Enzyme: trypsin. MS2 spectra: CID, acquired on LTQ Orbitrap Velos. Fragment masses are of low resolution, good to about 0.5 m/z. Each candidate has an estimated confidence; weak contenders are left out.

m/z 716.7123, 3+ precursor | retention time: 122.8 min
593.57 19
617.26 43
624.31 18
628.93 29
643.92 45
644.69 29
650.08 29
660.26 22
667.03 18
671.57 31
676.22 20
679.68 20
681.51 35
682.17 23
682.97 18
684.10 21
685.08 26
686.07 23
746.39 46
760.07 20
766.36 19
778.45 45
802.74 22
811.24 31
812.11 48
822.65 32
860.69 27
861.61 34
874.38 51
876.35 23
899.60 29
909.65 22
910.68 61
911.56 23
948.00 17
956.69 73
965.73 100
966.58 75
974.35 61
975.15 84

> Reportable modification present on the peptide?
Reportable modification: yes; oxidation on M17 and a heavy SILAC label on R18.

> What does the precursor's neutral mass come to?
Result 2147.115 Da; calc: (m/z − 1.00728) × 3.

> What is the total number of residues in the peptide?
18 residues in total.

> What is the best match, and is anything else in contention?
TVQVVPHITDAIQEWVM(+15.99)R(+10.01) - very high, 99%

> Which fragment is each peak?
617.26 y4; 746.39 y5 +E; 874.38 y6 +Q; 811.24 y13^2; 910.68 y15^2 +VV; 974.35 y16^2 +Q; 624.31 b6; 766.36 b14^2; 628.93 b12-18^2 or y10-18^2

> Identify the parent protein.
CTP synthase 1 (CTPS1, P17812), residues 110 to 127.

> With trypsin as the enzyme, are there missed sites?
None were missed.

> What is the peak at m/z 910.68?
m/z 910.68 is labelled y15^2, which refers to the last 15 residues (VVPHITDAIQEWVMR), charge 2+.